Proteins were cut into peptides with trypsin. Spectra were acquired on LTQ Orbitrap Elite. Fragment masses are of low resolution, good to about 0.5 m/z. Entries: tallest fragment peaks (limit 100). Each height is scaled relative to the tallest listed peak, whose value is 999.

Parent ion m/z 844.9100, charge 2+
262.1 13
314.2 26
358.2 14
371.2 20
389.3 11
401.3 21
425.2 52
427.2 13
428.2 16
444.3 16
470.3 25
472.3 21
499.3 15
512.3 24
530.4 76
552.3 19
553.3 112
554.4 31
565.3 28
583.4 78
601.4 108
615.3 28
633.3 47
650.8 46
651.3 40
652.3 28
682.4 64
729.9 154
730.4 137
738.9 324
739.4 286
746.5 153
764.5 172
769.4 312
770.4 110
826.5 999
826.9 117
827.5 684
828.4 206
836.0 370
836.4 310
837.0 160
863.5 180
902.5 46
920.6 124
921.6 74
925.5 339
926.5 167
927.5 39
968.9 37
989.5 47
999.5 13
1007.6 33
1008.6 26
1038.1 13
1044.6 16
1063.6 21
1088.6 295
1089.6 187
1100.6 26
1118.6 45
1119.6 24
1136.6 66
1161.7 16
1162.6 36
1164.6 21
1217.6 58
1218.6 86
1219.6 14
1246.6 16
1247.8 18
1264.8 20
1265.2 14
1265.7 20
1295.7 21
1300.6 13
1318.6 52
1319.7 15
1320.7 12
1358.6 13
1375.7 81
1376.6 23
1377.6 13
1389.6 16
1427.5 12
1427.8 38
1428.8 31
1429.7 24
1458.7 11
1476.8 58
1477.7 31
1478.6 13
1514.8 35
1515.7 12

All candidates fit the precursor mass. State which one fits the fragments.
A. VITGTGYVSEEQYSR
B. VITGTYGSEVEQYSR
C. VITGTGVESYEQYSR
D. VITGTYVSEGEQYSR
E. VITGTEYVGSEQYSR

Answer E: VITGTEYVGSEQYSR. The b and y ions that match come to 18 for A, 18 for B, 17 for C, 18 for D and 25 for E.

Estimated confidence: 0.99
Fragment ions: y3+ 425.2; y4+ 553.3; y5+ 682.4; y6+ 769.4; y7+ 826.5; y8+ 925.5; y9+ 1088.6; y10+ 1217.6; y11+ 1318.6; y12+ 1375.7; y13+ 1476.8; y13++ 738.9; b3+ 314.2; b4+ 371.2; b5+ 472.3; b6+ 601.4; b7+ 764.5; b8+ 863.5; b9+ 920.6; b10+ 1007.6; b11+ 1136.6; b13+ 1427.8; b14+ 1514.8; y13-H2O++ 729.9; b6-H2O+ 583.4; b7-H2O+ 746.5; b9-H2O+ 902.5; b10-H2O+ 989.5; b11-H2O+ 1118.6; prec-H2O++ 836.0; y4+ M+1 554.4; y6+ M+1 770.4; b9+ M+1 921.6; y8+ M+1 926.5; b10+ M+1 1008.6; y9+ M+1 1089.6; b11-H2O+ M+1 1119.6; y11+ M+1 1319.7; y12+ M+1 1376.6; b13+ M+1 1428.8; y13+ M+1 1477.7; b14+ M+1 1515.7